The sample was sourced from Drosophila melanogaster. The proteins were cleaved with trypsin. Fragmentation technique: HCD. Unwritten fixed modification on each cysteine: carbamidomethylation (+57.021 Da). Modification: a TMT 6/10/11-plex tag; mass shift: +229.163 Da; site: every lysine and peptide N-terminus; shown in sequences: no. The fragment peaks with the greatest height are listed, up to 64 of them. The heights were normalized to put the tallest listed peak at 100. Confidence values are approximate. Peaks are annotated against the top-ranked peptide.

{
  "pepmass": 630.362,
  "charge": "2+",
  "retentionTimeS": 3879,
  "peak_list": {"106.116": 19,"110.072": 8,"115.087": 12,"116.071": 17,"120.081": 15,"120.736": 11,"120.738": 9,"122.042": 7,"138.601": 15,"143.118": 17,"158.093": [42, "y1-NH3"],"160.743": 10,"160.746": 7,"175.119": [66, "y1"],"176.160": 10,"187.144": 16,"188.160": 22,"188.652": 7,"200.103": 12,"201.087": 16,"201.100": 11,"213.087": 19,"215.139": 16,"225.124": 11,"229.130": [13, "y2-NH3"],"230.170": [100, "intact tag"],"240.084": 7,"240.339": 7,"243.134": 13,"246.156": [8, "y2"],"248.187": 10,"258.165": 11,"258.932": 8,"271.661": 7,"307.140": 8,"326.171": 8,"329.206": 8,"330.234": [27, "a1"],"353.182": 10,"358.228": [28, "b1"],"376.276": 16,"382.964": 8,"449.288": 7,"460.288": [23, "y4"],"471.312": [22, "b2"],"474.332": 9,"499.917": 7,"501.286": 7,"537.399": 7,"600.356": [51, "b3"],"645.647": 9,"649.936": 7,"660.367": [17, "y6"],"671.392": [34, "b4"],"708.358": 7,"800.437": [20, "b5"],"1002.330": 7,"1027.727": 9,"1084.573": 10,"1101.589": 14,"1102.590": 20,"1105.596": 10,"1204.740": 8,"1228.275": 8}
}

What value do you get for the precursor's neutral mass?
It is 1258.709 Da, since (m/z − 1.00728) × 2 gives that value.

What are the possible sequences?
QLEAETLAR
Certainty: secure

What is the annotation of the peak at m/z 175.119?
For m/z 175.119, the assignment is y1: the last residue (R), charge 1+.

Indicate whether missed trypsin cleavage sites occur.
Zero missed sites.